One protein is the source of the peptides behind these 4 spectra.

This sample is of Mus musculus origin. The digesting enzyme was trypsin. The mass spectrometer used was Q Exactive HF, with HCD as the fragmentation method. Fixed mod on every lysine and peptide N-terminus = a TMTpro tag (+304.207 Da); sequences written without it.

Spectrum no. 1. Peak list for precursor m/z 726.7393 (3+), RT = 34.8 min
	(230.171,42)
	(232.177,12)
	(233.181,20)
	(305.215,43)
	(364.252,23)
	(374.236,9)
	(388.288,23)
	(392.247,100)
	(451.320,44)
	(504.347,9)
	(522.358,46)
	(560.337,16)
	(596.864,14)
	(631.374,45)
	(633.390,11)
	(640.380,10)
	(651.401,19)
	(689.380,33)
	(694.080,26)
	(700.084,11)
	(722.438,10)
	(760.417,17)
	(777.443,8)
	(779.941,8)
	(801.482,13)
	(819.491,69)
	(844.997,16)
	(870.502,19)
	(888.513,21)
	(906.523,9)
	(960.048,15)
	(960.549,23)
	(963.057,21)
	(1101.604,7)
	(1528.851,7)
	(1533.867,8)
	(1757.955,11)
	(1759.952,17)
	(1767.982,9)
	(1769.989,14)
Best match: SPAEAKS(+79.97)PAEAK
Confidence: 99%
Assigned peaks: {"451.320": "y(1)", "522.358": "y(2)", "651.401": "y(3)", "722.438": "y(4)", "819.491": "y(5)", "392.247": "b(1)", "560.337": "b(3)", "689.380": "b(4)", "760.417": "b(5)", "596.864": "b(6)++", "504.347": "y(2)-H2O", "633.390": "y(3)-H2O", "801.482": "y(5)-H2O", "888.513": "y(6)-H3PO4", "844.997": "y(11)-H3PO4++", "631.374": "b(7)-H3PO4++", "779.941": "b(10)-H3PO4++", "364.252": "a(1)", "694.080": "precursor-H3PO4+++", "305.215": "whole tag"}

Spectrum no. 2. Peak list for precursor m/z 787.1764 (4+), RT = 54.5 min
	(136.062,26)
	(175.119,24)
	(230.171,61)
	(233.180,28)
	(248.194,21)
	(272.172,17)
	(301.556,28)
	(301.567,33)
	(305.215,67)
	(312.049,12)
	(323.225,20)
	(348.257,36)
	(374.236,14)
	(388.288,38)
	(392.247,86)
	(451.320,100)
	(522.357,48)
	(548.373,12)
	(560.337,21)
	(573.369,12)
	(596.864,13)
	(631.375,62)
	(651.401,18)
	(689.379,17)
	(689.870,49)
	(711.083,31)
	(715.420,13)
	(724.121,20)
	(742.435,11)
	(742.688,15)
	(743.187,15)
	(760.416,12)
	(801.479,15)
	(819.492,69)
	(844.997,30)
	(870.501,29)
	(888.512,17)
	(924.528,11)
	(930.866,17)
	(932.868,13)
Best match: SPAEAKS(+79.97)PAEAKS(+79.97)PAEAK
Confidence: 99%
Assigned peaks: {"451.320": "y(1)", "522.357": "y(2)", "651.401": "y(3)", "819.492": "y(5)", "392.247": "b(1)", "560.337": "b(3)", "689.379": "b(4)", "760.416": "b(5)", "596.864": "b(6)++", "801.479": "y(5)-H2O", "888.512": "y(6)-H3PO4", "844.997": "y(11)-H3PO4++", "631.375": "b(7)-H3PO4++", "715.420": "b(9)-H3PO4++", "305.215": "whole tag"}

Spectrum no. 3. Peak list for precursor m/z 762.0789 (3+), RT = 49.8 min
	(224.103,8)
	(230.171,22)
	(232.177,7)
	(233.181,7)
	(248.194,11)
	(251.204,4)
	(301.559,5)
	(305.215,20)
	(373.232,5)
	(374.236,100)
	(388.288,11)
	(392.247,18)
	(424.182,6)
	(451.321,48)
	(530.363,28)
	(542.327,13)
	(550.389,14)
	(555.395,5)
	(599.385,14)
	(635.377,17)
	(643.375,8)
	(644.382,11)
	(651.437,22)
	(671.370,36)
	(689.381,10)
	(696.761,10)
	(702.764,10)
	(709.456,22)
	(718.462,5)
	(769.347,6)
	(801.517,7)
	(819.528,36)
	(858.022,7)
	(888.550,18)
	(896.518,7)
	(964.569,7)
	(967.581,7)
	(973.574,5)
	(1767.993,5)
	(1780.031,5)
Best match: S(+79.97)PAEPKS(+79.97)PATVK
Confidence: 99%
Assigned peaks: {"451.321": "y(1)", "550.389": "y(2)", "651.437": "y(3)", "819.528": "y(5)", "769.347": "b(4)", "801.517": "y(5)-H2O", "888.550": "y(6)-H3PO4", "709.456": "y(8)-H3PO4++", "858.022": "y(11)-H3PO4++", "542.327": "b(3)-H3PO4", "671.370": "b(4)-H3PO4", "305.215": "whole tag"}

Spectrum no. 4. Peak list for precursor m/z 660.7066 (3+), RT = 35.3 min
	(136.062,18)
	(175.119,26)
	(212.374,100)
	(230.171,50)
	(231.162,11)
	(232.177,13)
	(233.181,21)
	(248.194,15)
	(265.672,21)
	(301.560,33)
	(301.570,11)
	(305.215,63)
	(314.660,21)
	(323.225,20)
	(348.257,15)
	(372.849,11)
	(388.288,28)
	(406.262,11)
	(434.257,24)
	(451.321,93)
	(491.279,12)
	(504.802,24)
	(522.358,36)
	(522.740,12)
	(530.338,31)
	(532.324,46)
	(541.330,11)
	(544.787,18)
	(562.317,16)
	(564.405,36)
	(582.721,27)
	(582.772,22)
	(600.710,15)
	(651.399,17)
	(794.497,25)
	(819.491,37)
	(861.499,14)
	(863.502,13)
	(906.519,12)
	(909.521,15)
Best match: EGAKS(+79.97)PAEAK
Confidence: 99%
Assigned peaks: {"451.321": "y(1)", "522.358": "y(2)", "651.399": "y(3)", "819.491": "y(5)", "434.257": "b(1)", "491.279": "b(2)", "562.317": "b(3)", "532.324": "b(5)-H3PO4++", "406.262": "a(1)", "305.215": "whole tag"}

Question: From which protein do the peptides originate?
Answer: Neurofilament heavy polypeptide (Nefh, P19246).

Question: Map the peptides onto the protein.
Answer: SPAEPKSPATVK (577-588), SPAEAKSPAEAK (601-612), SPAEAKSPAEAKSPAEAK (601-618), EGAKSPAEAK (779-788).

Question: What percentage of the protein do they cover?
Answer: 40 of 1090 residues; coverage 4%.